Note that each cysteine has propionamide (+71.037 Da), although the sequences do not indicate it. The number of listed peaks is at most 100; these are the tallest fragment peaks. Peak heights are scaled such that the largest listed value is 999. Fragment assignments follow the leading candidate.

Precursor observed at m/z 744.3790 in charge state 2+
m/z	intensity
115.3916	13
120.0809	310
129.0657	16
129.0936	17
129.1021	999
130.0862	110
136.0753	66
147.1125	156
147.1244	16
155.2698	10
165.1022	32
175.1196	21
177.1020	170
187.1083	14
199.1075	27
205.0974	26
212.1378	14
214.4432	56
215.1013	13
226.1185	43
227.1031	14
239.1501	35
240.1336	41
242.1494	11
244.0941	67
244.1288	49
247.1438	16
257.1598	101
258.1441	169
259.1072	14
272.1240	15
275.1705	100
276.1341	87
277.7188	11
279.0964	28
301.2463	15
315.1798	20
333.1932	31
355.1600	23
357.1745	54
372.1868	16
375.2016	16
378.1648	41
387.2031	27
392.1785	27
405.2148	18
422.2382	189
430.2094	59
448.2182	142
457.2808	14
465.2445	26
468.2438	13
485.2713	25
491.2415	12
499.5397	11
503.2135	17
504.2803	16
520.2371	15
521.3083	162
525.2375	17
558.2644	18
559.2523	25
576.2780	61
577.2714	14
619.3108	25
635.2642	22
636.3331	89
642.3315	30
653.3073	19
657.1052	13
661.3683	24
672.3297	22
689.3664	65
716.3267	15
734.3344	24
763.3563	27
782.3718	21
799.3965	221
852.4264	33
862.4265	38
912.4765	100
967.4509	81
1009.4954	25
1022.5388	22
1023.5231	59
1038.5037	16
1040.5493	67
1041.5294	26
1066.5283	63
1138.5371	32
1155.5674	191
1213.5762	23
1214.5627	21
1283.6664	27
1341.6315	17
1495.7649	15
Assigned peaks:
imm F	120.0809
y1-H2O	129.1021
y1-NH3	130.0862
imm Y	136.0753
y1	147.1125
a2	177.1020
int DV-CO	187.1083
b2	205.0974
int DV	215.1013
int QI	242.1494
int DQ	244.0941
int KD	244.1288
int VF	247.1438
y2-H2O	257.1598
y2-NH3	258.1441
y2	275.1705
int FQ	276.1341
int YD	279.0964
b3-H2O	315.1798
b3	333.1932
int DQI	357.1745
int KDQ	372.1868
int VFQ	375.2016
int YDV	378.1648
int IYD	392.1785
y3-NH3	405.2148
y3	422.2382
b4-H2O	430.2094
b4	448.2182
int KDQI	485.2713
y4-NH3	504.2803
int DQIY	520.2371
y4	521.3083
int YDVF	525.2375
b5-H2O	558.2644
b5-NH3	559.2523
b5	576.2780
y5-NH3	619.3108
y5	636.3331
y10++	642.3315
a6	661.3683
b6-NH3	672.3297
b6	689.3664
y6-NH3	782.3718
y6	799.3965
b7	852.4264
y7	912.4765
b8	967.4509
y8-H2O	1022.5388
y8-NH3	1023.5231
y8	1040.5493
b9	1066.5283
y9-NH3	1138.5371
y9	1155.5674
b10	1213.5762
y10	1283.6664
b11	1341.6315
Leading candidate: GFKDQIYDVFQK [99%]
Theoretical neutral mass: 1486.7456 Da; Share of listed intensity explained: 85%; Bond coverage: 10 of 11; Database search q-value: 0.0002

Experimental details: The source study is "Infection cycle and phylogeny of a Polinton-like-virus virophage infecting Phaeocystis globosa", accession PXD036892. Recorded for this sample: method: Q Exactive HF. Digestion of the proteins employed trypsin. Fragmentation by HCD.